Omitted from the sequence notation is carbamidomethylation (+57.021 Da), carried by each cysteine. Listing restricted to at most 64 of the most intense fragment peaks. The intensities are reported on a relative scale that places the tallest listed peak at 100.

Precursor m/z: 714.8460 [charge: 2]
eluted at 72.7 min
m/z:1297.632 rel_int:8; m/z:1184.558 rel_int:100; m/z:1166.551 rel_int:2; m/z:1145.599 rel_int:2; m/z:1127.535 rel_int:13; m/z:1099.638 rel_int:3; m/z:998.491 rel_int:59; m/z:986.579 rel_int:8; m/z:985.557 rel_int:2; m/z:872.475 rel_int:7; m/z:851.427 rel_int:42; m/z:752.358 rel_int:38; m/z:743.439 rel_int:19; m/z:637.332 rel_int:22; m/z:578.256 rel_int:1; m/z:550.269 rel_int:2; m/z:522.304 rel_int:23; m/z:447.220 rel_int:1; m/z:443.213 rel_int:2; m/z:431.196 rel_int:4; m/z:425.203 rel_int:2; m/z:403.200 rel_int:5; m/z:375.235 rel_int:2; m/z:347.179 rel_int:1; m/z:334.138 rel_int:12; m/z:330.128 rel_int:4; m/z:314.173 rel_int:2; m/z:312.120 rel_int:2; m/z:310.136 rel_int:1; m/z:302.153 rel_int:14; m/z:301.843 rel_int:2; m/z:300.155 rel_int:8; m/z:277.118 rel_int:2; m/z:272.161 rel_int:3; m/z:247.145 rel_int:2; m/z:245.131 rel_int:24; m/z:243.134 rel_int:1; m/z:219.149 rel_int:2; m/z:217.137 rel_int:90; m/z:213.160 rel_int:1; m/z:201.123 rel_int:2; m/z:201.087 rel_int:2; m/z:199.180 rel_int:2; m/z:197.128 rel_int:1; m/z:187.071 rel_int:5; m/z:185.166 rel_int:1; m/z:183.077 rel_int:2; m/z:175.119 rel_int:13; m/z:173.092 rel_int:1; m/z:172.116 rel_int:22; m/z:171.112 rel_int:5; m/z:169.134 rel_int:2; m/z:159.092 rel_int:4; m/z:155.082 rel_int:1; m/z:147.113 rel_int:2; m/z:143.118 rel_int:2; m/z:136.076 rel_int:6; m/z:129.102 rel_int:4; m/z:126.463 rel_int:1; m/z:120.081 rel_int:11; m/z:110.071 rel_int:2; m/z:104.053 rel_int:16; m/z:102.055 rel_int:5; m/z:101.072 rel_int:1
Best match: MLGEFVDDFTVR
Reliability: confident
Mods: none
Theoretical neutral mass: 1427.6755 Da
Cleavages seen: 10 of 11
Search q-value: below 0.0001
Protein: MPN domain-containing protein (SMACR_01502, A0A8S8ZL55)
Protein's organism: Sordaria macrospora
Neutral mass: 1427.677 Da
Specificity: one end was not made by the enzyme
Marked peaks: immonium E at 102.055, immonium M at 104.053, immonium F at 120.081, internal LG-CO at 143.118, internal LG at 171.112, y1 at 175.119, internal GE at 187.071, internal TV at 201.123, a2 at 217.137, internal FV-CO at 219.149, b2 at 245.131, internal FV at 247.145, internal EF at 277.118, internal LGE at 300.155, b3 at 302.153, internal VDD at 330.128, internal GEF at 334.138, y3 at 375.235, a4 at 403.200, b4 at 431.196, y4 at 522.304, y5 at 637.332, y6 at 752.358, y7 at 851.427, y8 at 998.491, y9 at 1127.535, y10-H2O at 1166.551, y10 at 1184.558, y11 at 1297.632

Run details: The specimen is from Sordaria macrospora. Sample conditions: strain: R19027 (wild type); genotype: wild type; genome: PRJNA391581; material: mycelium; time: 7 days; medium: BMM liquid medium; method: trypsin digestion, pH 8. Proteolysis was carried out with trypsin.